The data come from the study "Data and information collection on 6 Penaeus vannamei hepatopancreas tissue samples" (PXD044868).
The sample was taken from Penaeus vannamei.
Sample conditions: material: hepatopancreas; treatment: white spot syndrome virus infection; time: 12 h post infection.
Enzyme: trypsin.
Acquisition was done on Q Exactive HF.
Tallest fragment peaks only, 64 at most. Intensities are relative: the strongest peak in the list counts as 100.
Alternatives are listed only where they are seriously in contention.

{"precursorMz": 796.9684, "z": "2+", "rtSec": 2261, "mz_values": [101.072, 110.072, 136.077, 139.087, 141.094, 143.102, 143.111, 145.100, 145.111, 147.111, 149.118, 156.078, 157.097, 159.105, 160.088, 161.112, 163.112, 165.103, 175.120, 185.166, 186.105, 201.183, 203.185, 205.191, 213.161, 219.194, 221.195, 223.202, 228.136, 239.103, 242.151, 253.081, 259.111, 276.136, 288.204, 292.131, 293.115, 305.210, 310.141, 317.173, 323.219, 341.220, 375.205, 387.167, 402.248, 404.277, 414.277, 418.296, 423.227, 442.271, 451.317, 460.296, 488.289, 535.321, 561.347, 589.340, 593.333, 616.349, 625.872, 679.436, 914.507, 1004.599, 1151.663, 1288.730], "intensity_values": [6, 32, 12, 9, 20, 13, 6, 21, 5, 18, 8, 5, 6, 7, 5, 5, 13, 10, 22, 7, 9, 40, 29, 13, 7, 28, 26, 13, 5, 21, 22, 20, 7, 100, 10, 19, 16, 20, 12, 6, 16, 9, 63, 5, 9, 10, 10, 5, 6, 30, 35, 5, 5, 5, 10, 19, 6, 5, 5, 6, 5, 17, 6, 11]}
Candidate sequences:
#1 [iTRAQ8plex]-HFPIDIDK[iTRAQ8plex] (95%)
Matched intensity: 18%; Backbone bonds with an ion: 4 of 7; Protein match: Epoxide hydrolase (C7M84_013199, A0A3R7M6S0); Location: 355-362; Neutral mass: 1591.922 Da; Residues the ladder does not order: P3-D5, I6-D7
Fragment ions:
immonium H: 110.072
a1: 414.277
b1: 442.271
y1: 451.317
a2: 561.347
b2: 589.340
y3: 679.436
b5: 914.507
y6: 1004.599
y7: 1151.663